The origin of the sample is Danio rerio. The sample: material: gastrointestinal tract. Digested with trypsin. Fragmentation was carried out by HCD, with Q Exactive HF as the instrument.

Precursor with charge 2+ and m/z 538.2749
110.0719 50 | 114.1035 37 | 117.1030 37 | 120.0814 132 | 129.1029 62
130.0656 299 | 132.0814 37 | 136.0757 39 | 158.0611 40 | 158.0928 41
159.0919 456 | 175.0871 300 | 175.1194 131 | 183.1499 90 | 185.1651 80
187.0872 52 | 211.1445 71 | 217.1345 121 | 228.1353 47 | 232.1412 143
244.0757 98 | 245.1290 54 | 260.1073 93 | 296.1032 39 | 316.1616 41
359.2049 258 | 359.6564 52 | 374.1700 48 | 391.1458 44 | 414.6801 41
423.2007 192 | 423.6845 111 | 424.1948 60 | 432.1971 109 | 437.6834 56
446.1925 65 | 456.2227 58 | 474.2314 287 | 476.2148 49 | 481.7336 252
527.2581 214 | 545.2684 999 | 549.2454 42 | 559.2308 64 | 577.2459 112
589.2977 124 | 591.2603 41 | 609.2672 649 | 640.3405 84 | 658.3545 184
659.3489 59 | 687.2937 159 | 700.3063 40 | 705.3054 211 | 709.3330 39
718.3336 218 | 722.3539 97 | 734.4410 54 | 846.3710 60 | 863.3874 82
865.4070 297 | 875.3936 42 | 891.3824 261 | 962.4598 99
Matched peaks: 865.4070 y7, 481.7336 y8++, 718.3336 y6, 232.1412 y2, 120.0814 immonium F, 175.1194 y1, 589.2977 y5, 962.4598 y8, 183.1499 a2, 211.1445 b2, 476.2148 y4, 374.1700 internal PFE, 158.0928 y1-NH3
Top hit: LPFELEDGR
Estimated probability: 0.99
Lower-ranked matches: n/a
Chemical formula: C48H74N12O16 | Calculated mass: 1074.5346 Da | Mass error: +0.6 ppm | Matched intensity: 20% | Species: Danio rerio | Observed mass: 1074.535 Da